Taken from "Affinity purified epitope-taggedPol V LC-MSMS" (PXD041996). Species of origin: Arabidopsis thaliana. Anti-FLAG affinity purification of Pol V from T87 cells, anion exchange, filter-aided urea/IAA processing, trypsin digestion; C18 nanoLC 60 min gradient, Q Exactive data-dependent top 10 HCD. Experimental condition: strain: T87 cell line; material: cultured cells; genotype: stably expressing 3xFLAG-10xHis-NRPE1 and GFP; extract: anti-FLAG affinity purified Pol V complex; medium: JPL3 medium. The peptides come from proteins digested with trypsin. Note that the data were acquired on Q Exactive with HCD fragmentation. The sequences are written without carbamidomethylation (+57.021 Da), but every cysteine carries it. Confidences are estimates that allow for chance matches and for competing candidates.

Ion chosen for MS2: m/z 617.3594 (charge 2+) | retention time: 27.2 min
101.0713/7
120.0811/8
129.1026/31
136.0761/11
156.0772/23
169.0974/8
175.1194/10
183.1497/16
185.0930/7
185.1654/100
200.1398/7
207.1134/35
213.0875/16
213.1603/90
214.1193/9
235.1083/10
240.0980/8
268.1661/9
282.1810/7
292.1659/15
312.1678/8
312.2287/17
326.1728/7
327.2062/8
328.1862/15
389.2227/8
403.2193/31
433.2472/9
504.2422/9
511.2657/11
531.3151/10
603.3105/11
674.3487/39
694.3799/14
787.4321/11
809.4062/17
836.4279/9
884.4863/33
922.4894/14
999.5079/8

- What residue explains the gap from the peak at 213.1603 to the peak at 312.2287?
  The gap equals 99.0684 and corresponds to valine (V), which has a residue mass of 99.0684.

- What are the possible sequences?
  VLVIDYKPTSV
Chance of being right: 0.99

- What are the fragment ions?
  a2 = 185.17, b2 = 213.16, y4 = 403.22, y7 = 809.41, b3 = 312.23, VID internal = 328.19, YK internal = 292.17, y6 = 694.38, y8 = 922.49, immonium Y = 136.08, y5 = 531.32, KPT internal = 327.21

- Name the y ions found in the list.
  y4, y5, y6, y7 and y8.